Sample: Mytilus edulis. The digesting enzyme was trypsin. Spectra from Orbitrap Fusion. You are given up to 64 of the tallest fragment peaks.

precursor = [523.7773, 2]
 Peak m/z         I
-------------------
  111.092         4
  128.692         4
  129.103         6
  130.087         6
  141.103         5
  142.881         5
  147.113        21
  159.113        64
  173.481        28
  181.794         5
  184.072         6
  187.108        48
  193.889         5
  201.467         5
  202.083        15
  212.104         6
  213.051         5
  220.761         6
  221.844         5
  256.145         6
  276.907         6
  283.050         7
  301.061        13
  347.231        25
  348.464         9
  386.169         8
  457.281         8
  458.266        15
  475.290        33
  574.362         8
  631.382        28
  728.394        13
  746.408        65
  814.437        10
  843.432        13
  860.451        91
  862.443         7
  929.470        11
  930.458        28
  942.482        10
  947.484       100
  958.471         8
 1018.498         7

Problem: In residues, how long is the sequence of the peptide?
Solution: Peptide length = 10 residues.

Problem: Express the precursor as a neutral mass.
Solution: 1045.540 Da, where the mass equals 2 times (m/z − 1.00728).

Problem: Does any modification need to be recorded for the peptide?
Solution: Yes. On the peptide: formylation on S4.

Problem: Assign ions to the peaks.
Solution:
* 147.113 = y1 +K
* 347.231 = y3 +TV
* 475.290 = y4 +Q
* 574.362 = y5 +V
* 631.382 = y6 +G
* 746.408 = y7 +S(fo)
* 860.451 = y8 +N
* 947.484 = y9 +S
* 187.108 = b2 +VS
* 129.103 = y1-H2O
* 130.087 = y1-NH3
* 457.281 = y4-H2O
* 458.266 = y4-NH3
* 728.394 = y7-H2O
* 843.432 = y8-NH3
* 929.470 = y9-H2O
* 930.458 = y9-NH3
* 159.113 = a2
* 184.072 = int SN-H2O
* 202.083 = int SN
* 386.169 = int NS(fo)GV

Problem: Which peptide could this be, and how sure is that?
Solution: VSNS(fo)GVQTVK (90%)